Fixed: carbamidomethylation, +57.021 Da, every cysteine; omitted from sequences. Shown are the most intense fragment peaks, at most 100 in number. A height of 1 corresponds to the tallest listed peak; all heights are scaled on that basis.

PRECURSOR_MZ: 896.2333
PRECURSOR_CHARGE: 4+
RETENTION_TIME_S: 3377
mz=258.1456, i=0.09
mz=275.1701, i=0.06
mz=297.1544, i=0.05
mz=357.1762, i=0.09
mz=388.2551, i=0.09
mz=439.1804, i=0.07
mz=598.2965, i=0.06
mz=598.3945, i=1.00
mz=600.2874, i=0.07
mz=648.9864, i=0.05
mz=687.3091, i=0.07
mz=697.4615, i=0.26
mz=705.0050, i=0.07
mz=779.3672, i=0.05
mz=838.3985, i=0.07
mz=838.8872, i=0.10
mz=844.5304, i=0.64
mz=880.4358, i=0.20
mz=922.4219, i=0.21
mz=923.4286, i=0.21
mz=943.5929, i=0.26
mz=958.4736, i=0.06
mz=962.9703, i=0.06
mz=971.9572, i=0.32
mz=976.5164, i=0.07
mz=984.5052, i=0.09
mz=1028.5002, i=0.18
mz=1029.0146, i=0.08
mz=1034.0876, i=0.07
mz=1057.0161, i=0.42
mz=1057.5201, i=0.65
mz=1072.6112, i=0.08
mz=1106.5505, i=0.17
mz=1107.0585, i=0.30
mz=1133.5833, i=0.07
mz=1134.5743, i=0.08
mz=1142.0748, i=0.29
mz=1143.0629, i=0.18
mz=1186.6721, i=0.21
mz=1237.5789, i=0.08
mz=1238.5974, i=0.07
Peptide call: DAIYHSTYTGKPPDEPAVLGVALNEVFVPLLQK
Match probability: 0.50
Also possible: DALYHSTYTGKPPDEPAVLGVALNEVFVPLLQK (0.50)
Measured neutral mass: 3580.904 Da
Annotation (best match): 598.3945 is y5; 1057.5201 is b20(2+) iso1; 844.5304 is y7; 1057.0161 is b20(2+); 971.9572 is b18(2+); 1107.0585 is b21(2+) iso1; 1142.0748 is b22(2+); 697.4615 is y6; 943.5929 is y8; 1186.6721 is y10; 922.4219 is b17(2+); 880.4358 is b25(3+); 1028.5002 is b19(2+); 1106.5505 is b21(2+); 388.2551 is y3; 258.1456 is y2-17; 357.1762 is int(LNE); 1237.5789 is b11; 705.0050 is b20(3+); 687.3091 is b6; 600.2874 is b5; 439.1804 is int(PPDE); 838.3985 is b15(2+); 962.9703 is b18-18(2+); 275.1701 is y2

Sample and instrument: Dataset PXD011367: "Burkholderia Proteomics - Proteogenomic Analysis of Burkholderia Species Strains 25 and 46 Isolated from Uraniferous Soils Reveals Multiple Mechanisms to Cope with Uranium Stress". Material from Burkholderia sp. H5.7(2011) was analysed. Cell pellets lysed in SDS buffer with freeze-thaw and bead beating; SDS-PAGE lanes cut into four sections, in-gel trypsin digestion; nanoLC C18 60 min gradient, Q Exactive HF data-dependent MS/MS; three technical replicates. Conditions of this sample: strain: SRS-46; genome: SAMN08567954; material: cells; treatment: untreated (no uranium); dose: 0 µM uranium; time: 1 day; medium: 4 M medium with 0.04% yeast extract. Proteolysis was carried out with trypsin.